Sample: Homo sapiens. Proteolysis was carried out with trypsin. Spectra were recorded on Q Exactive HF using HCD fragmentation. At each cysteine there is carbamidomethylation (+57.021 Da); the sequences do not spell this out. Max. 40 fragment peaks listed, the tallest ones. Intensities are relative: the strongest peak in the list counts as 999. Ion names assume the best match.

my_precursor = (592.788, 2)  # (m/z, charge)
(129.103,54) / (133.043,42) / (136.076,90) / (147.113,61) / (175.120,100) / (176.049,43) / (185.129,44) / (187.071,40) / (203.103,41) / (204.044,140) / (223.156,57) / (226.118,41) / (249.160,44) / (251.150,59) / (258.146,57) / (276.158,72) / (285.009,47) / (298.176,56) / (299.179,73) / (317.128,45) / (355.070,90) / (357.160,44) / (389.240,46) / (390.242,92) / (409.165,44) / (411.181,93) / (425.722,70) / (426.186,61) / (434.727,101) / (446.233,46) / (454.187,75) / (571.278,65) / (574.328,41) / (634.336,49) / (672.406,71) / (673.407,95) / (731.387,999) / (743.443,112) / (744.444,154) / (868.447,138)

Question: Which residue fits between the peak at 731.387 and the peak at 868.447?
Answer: Taking the difference yields 137.060, in agreement with histidine (H), residue mass 137.059.

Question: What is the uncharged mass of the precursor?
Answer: (m/z − 1.00728) × 2 = 1183.561 Da.

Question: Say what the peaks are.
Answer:
y1 +R: 175.120
y5: 634.336
y6 +P: 731.387
y7 +H: 868.447
y7^2+: 434.727
b1 +[Carbamyl]-C: 204.044
b2 +L: 317.128
b3 +H: 454.187
y7-H2O^2+: 425.722
a1: 176.049
internal LH-CO: 223.156
internal LH: 251.150
internal PCV: 357.160
C(cam) immonium: 133.043

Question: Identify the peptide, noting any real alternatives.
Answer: [Carbamyl]-CLHPCVISR
Assignment confidence: 0.90
Close rivals: n/a

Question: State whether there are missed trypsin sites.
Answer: Missed cleavages: none.

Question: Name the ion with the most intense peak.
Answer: The signal at m/z 731.387 is annotated y6: the last 6 residues (PCVISR), charge 1+.